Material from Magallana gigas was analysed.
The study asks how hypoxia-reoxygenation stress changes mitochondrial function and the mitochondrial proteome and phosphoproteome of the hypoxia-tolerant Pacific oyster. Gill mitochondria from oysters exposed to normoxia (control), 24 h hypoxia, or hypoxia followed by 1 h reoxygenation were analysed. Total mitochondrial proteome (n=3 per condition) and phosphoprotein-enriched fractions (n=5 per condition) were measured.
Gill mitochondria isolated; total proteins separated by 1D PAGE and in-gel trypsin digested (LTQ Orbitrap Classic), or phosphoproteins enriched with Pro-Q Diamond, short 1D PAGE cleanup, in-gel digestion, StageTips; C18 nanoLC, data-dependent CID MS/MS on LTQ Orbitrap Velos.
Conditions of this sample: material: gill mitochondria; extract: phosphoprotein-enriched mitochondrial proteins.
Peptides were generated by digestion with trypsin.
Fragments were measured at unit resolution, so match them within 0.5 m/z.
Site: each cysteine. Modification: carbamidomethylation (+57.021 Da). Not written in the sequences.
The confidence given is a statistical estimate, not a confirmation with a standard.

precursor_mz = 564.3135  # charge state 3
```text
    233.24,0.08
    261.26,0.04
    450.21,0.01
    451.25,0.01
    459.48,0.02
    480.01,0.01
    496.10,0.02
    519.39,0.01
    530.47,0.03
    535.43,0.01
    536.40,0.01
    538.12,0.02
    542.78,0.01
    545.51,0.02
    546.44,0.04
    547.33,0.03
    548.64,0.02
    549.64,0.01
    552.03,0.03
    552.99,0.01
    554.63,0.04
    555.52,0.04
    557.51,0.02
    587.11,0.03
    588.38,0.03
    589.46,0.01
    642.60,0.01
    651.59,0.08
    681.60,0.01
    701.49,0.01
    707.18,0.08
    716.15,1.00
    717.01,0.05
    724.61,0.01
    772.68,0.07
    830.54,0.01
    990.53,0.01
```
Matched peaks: 588.38 = y5; 830.54 = y7 +EI; 530.47 = y9++ +TK; 587.11 = y10++ +I; 651.59 = y11++ +E; 716.15 = y12++ +E; 772.68 = y13++ +I; 261.26 = b2 +FI; 707.18 = y12-H2O++; 233.24 = a2; 589.46 = y5 M+1
Match: FIEEITKEIEQLAK
Reliability: secure
Other possibilities: -
Theoretical neutral mass: 1689.9189 Da
Intensity explained: 74%